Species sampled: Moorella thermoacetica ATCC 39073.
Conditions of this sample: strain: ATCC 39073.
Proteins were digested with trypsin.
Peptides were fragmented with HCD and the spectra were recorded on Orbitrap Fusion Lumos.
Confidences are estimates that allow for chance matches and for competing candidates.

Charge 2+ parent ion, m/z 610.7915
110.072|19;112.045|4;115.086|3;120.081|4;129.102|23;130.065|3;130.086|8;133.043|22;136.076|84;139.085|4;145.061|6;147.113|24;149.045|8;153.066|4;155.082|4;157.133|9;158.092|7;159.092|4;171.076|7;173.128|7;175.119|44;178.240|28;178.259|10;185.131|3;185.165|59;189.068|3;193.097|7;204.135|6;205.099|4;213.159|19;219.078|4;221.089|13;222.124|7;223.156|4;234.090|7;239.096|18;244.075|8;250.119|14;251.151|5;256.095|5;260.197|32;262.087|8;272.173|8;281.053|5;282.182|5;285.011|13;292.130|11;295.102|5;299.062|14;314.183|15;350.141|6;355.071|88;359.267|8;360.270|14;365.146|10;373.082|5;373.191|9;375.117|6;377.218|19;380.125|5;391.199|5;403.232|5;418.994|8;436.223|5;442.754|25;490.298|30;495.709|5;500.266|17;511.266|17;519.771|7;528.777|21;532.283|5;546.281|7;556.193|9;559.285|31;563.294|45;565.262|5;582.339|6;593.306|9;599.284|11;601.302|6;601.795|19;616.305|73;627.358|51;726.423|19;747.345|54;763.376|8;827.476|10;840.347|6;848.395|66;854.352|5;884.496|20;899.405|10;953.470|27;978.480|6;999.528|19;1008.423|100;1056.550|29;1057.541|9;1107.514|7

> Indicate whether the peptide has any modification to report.
Yes, it is modified: carbamidomethylation on C3.

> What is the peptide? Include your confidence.
IVC(+57.02)TMGPASER 99%

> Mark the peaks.
| m/z | ion |
|---|---|
| 1008.423 | y9 |
| 616.305 | y6 |
| 848.395 | y8 |
| 185.165 | a2 |
| 747.345 | y7 |
| 175.119 | y1 |
| 559.285 | y5 |
| 133.043 | C(cam) immonium |
| 213.159 | b2 |
| 599.284 | y6-NH3 |
| 899.405 | b9-H2O |
| 373.191 | b3 |
| 158.092 | y1-NH3 |
| 495.709 | y9-H2O 2+ |

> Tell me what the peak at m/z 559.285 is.
For m/z 559.285, the assignment is y5: the last 5 residues (PASER), charge 1+.

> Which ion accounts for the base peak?
m/z 1008.423 is y9: the last 9 residues (CTMGPASER), charge 1+.

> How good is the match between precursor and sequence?
Taking 610.7917 as the calculated m/z, the error equals -0.4 ppm.